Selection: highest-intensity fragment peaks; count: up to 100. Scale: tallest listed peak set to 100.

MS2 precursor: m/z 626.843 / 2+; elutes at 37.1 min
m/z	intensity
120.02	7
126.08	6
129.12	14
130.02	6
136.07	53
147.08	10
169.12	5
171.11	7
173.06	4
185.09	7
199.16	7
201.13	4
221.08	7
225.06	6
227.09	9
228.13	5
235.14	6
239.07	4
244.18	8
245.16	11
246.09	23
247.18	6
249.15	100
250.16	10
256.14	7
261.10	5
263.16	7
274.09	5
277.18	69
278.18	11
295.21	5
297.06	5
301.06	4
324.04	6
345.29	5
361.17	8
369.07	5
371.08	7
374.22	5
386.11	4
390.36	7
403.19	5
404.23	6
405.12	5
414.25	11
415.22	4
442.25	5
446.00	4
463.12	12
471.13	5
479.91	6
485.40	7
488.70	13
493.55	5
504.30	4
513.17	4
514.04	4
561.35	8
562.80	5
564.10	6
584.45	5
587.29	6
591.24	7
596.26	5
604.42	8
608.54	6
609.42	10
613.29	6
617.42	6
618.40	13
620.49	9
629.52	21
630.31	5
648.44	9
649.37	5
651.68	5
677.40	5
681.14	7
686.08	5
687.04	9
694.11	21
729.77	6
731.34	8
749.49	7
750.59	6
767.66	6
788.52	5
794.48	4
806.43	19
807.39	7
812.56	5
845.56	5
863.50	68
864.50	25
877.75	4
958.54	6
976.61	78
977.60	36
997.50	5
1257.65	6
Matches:
* YLLGGTSSIDVK, 0.99
Modifications: none | Chemical formula: C56H93N13O19 | Calculated mass: 1251.6711 Da | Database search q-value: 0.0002 | Source protein: Endoglucanase G (celCCG, P37700) | Observed mass: 1251.671 Da | Order not fixed by the main ion series: Y1-L2, S8-I9
Annotation: y1 = 147.08 | y2 = 246.09 | y3 = 361.17 | y5 = 561.35 | y6 = 648.44 | y7 = 749.49 | y8 = 806.43 | y9 = 863.50 | y10 = 976.61 | y10^2 = 488.70 | b2 = 277.18 | b3 = 390.36 | b5 = 504.30 | y1-H2O = 129.12 | y7-H2O = 731.34 | y8-H2O = 788.52 | y9-H2O = 845.56 | y10-H2O = 958.54 | b6-H2O = 587.29 | a2 = 249.15 | y8+i = 807.39 | y9+i = 864.50 | y10+i = 977.60

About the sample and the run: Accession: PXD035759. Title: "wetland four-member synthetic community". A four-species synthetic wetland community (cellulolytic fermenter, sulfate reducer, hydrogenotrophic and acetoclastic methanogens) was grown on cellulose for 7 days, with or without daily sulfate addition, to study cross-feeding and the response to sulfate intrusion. Recorded for this sample: organism: Ruminiclostridium cellulolyticum + Desulfovibrio vulgaris + Methanospirillum hungatei + Methanosaeta concilii; strain: H10 + Hildenborough + JF-1 + GP6; material: cells (quad-culture cell pellet); medium: modified VM medium with 10 g/L cellulose. The digesting enzyme was trypsin. Fragmentation: HCD; instrument: LTQ Orbitrap Elite. Fragment m/z values are accurate only to about 0.5.